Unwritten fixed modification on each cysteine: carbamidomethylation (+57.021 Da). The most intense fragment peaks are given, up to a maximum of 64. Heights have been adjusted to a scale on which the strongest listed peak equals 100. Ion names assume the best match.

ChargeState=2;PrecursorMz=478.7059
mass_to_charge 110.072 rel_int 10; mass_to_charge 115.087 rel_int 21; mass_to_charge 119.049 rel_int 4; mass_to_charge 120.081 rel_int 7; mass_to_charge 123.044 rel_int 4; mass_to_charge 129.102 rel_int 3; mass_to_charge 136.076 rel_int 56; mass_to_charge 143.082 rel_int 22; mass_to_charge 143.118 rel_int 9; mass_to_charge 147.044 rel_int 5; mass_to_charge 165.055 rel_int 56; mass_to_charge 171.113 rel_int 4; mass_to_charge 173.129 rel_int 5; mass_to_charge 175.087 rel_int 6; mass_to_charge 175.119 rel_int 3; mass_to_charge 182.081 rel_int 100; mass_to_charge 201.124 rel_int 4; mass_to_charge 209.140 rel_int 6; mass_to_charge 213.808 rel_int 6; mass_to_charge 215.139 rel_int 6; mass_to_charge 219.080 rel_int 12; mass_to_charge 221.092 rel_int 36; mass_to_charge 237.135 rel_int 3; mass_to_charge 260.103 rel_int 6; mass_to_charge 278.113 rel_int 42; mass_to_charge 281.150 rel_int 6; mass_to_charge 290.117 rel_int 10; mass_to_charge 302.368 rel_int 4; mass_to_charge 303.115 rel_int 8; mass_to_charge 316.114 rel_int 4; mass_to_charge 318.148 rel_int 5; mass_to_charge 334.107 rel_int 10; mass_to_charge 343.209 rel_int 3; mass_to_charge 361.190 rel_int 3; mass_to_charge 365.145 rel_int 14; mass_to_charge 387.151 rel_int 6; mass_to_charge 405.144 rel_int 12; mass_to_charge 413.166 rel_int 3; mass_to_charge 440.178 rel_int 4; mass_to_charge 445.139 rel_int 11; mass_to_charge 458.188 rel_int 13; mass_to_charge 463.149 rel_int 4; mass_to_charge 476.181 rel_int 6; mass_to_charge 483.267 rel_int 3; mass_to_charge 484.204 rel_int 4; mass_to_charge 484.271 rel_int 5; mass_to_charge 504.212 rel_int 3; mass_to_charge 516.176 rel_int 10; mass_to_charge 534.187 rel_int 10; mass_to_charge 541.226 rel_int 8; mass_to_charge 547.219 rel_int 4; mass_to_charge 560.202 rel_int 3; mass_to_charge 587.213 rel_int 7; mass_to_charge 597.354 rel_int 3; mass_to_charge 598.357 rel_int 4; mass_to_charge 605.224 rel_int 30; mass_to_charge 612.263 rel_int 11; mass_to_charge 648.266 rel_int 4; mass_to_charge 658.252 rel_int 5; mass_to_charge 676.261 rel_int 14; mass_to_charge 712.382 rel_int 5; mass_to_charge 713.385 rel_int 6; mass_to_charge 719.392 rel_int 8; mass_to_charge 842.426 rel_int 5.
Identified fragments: y1 +Y at 182.081; y2 +V at 281.150; b2 +AA at 143.082; b4 +ED at 387.151; b5 +A at 458.188; b6 +M[+15.9949] at 605.224; b7 +A at 676.261; b5-H2O at 440.178; b6-CH4SO at 541.226; b6-H2O at 587.213; b7-CH4SO at 612.263; b7-H2O at 658.252; a2 at 115.087; a7 at 648.266; AM[+15.9949]A internal at 290.117; AED internal at 316.114; M[+15.9949]AV internal at 318.148; DAM[+15.9949] internal at 334.107; DAM[+15.9949]A internal at 405.144; EDAM[+15.9949] internal at 463.149; Y immonium at 136.076
Leading candidate: AAEDAM[+15.9949]AVY
Est. probability: 0.99
Precursor error: +1.6 ppm | Share of listed intensity explained: 49% | Cleavages seen: 6 of 8 | Source protein: Outer membrane protein assembly factor BamD (comL, A0A128QRY2) | Position in protein: 235-243 | Observed mass: 955.397 Da | Cleavage: one end was not made by the enzyme

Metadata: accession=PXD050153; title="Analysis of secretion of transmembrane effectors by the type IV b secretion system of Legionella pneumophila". The specimen is from Legionella pneumophila. Sucrose gradient membrane fractionation into 12 fractions, optional 8 M urea extraction, SDS-PAGE, in-gel trypsin/chymotrypsin digestion; Easy-nLC 1200 reversed phase 57 or 87 min gradient, Q Exactive HF data-dependent HCD. Proteins were subjected to digestion with trypsin. Fragmentation: HCD.